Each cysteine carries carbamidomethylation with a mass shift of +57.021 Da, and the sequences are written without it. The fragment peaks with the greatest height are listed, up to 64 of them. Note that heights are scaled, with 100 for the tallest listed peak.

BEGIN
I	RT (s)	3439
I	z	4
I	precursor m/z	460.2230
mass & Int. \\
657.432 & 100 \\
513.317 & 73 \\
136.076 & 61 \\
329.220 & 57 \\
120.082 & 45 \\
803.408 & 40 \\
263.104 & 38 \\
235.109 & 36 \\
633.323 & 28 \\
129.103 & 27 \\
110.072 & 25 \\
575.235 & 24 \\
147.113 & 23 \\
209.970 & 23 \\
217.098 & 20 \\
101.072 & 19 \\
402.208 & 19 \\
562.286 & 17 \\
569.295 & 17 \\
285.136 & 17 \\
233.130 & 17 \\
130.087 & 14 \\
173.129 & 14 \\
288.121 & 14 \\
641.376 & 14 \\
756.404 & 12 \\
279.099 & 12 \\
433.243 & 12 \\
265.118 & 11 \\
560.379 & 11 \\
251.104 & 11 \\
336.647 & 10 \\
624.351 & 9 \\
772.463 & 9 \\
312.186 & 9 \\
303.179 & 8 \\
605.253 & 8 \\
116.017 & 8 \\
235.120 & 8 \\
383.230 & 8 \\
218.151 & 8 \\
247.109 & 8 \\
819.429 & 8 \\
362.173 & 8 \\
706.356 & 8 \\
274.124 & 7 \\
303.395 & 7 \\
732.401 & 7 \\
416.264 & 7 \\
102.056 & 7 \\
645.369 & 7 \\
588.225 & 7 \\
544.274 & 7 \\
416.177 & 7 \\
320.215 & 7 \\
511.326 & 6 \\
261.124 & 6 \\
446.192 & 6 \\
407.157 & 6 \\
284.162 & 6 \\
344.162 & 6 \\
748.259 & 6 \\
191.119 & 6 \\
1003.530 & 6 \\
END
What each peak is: 102.056 (imm E), 110.072 (imm H), 129.103 (y1-H2O), 130.087 (y1-NH3), 136.076 (imm Y), 147.113 (y1), 288.121 (b6²⁺), 336.647 (b7²⁺), 344.162 (internal PYT-H2O), 362.173 (internal PYT), 402.208 (y7²⁺), 446.192 (b5), 569.295 (y5), 575.235 (b6), 706.356 (y6), 803.408 (y7), 1003.530 (y9)
Sequences that fit:
#1 GGHHGEPYTVPHASTYK (99%)
Theoretical neutral mass: 1836.8543 Da
Matched intensity: 29%
Species: Drosophila melanogaster
Measured neutral mass: 1836.863 Da
Stretches of unproven order: G1-G5, T9-V10, A13-Y16
Probable co-eluting peptide: YDQPLAGR, 2+, precursor 460.24. Ions: 279.099 (b2), 303.179 (y3), 407.157 (b3), 416.264 (y4), 513.317 (y5), 641.376 (y6), 756.404 (y7)

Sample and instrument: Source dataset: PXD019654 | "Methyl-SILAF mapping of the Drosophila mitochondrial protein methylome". Sample organism: Drosophila melanogaster. The digestion used trypsin. MS2 fragmentation method: HCD.